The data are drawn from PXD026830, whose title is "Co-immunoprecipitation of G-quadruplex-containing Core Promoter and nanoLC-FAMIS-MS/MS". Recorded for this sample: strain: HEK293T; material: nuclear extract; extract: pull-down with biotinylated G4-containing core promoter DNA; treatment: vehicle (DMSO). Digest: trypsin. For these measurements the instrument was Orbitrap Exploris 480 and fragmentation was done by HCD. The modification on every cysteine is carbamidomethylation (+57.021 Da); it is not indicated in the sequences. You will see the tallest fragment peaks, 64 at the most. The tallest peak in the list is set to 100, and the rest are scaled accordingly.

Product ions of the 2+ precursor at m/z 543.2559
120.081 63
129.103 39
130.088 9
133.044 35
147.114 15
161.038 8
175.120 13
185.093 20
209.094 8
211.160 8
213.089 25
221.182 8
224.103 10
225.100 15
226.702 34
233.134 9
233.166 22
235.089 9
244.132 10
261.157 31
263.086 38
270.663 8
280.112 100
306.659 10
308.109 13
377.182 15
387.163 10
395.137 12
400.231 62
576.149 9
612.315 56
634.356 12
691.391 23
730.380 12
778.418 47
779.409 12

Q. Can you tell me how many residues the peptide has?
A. 9 residues in total.

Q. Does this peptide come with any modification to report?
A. Negative.

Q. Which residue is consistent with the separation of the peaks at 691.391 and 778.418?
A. The spacing of 87.027 matches serine (S), whose residue mass is 87.032.

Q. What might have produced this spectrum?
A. CFSGPYLNK
Confidence in the match: 0.99

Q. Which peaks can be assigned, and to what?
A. 147.114: y1; 261.157: y2; 634.356: y5; 691.391: y6; 778.418: y7; 308.109: b2; 395.137: b3; 129.103: y1-H2O; 130.088: y1-NH3; 244.132: y2-NH3; 133.044: a1; 280.112: a2; 120.081: immonium F

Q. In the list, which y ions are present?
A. y1, y2, y5, y6 and y7.

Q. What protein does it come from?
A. Scm-like with four MBT domains protein 1 (SFMBT1, Q9UHJ3), residues 511 to 519 (not unique: other genes encoding it, 1).

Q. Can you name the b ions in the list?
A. b2 and b3.